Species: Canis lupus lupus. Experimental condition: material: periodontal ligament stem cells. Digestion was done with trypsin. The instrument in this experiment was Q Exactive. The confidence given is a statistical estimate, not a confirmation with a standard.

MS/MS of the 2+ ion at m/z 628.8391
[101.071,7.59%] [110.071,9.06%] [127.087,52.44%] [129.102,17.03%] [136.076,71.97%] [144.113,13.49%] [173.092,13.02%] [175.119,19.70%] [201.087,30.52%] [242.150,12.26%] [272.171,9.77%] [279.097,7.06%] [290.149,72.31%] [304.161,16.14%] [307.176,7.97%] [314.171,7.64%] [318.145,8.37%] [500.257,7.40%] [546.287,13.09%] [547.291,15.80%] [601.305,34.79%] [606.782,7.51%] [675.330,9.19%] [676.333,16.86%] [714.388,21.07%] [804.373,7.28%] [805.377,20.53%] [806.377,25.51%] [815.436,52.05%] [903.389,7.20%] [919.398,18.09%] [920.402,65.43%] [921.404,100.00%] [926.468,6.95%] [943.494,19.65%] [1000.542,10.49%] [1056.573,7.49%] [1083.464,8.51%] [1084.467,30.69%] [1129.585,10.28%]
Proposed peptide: AELQTITNNPR [0.90]
Calculated monoisotopic mass: 1255.6521 Da; Error: +9.2 ppm; Matched intensity: 27%; Source protein: Collagen alpha-3(VI) chain (COL6A3, A0A8I3Q026); Protein positions: 1581-1591; Protein's organism: Canis lupus; Measured neutral mass: 1255.664 Da; Residues whose order the peaks leave open: A1-E2
Annotated peaks: 101.071 [Q immonium]; 173.092 [a2]; 175.119 [y1]; 201.087 [b2]; 272.171 [y2]; 314.171 [b3]; 500.257 [y4]; 601.305 [y5]; 714.388 [y6]; 815.436 [y7]; 926.468 [y8-NH3]; 943.494 [y8]; 1056.573 [y9]